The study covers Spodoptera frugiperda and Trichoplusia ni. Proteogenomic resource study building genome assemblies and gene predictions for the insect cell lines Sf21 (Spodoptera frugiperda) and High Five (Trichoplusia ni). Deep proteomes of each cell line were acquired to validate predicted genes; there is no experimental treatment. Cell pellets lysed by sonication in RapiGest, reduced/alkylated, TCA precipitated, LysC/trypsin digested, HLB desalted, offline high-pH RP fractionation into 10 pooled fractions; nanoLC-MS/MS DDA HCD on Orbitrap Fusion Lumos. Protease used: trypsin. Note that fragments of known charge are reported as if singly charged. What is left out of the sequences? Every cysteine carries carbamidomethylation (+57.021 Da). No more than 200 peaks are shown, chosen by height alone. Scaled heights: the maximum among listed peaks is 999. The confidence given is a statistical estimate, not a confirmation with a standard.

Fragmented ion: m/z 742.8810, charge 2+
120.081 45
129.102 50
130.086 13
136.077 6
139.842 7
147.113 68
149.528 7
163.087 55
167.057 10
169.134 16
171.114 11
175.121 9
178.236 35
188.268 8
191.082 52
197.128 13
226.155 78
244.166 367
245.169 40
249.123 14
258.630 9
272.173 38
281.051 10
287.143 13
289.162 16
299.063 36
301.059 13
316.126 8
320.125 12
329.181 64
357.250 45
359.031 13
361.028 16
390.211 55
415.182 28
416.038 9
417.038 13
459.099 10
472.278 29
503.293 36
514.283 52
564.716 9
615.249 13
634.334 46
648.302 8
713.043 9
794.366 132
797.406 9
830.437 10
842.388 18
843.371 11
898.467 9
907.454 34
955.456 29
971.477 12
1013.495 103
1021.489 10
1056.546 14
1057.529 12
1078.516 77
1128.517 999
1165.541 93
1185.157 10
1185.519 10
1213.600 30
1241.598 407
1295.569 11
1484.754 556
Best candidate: (+42.01)-MIARPWTDDLPK [0.99]
Modifications: acetylation on the N-terminus | Calculated mass: 1483.7493 Da | Precursor error: -1.3 ppm | Matched intensity: 71% | Cleavages seen: 8 of 11 | Order not shown by the fragments: M1-I2, A3-R4, P5-W6
Fragment assignments:
147.113	y1
244.166	y2
357.250	y3
472.278	y4
971.477	y8
287.143	b2
514.283	b4
797.406	b6
898.467	b7
1013.495	b8
1128.517	b9
1241.598	b10
129.102	y1-H2O
130.086	y1-NH3
226.155	y2-H2O
390.211	b6-H2O^2
1213.600	a10
1484.754	precursor
245.169	y2 iso1